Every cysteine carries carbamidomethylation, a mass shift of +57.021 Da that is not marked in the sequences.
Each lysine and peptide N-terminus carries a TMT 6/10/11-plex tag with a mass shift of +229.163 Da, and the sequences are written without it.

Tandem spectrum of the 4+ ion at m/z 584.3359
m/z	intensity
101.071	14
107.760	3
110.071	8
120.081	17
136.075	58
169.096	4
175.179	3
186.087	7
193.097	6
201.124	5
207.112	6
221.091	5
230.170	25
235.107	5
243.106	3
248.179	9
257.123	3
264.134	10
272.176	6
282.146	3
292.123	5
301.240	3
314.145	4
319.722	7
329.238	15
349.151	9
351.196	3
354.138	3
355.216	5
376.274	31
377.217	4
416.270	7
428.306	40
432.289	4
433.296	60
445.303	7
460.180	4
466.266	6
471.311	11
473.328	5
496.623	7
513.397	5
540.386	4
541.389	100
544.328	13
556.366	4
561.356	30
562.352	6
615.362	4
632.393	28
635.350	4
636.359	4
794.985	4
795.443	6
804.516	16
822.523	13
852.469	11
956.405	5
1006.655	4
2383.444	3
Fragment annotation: y1 (376.27), y2 (433.30), y3 (561.36), y4 (632.39), y5 (795.44), y6 (852.47), b1 (329.24), b2 (428.31), b3 (541.39), b6 (822.52), b8 (1006.66), y2-NH3 (416.27), y3-NH3 (544.33), y4-NH3 (615.36), b6-H2O (804.52), a1 (301.24), a3 (513.40), GQ internal (186.09), YG-CO internal (193.10), SL internal (201.12), AY-CO internal (207.11), YG internal (221.09), AY internal (235.11), QQ internal (257.12), PPS-H2O internal (264.13), PPS internal (282.15), GQQ internal (314.15), YGQ internal (349.15), PPSLA internal (466.27), imm Q (101.07), imm Y (136.08), cleaved tag (230.17)
Assignment: VVIPPSLAYGQQGYAQGK (prob. 99%)
Modified residues: only the fixed ones
Monoisotopic mass: 2333.3149 Da
Precursor error: -0.2 ppm
Cleavages seen: 11 of 17
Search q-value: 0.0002
Order taken from the database: P4-S6, L7-A8, Y9-Q12

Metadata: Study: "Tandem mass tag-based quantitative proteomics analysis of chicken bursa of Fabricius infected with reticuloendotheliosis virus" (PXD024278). Species sampled: Gallus gallus. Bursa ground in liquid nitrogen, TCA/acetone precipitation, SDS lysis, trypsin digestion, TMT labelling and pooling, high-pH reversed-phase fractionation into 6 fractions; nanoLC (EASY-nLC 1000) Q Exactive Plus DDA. Sample conditions: strain: specific-pathogen-free chicken; material: bursa of Fabricius; fraction: 5. Proteins were subjected to digestion with trypsin. The measurements used Q Exactive Plus as the mass spectrometer and HCD for fragmentation.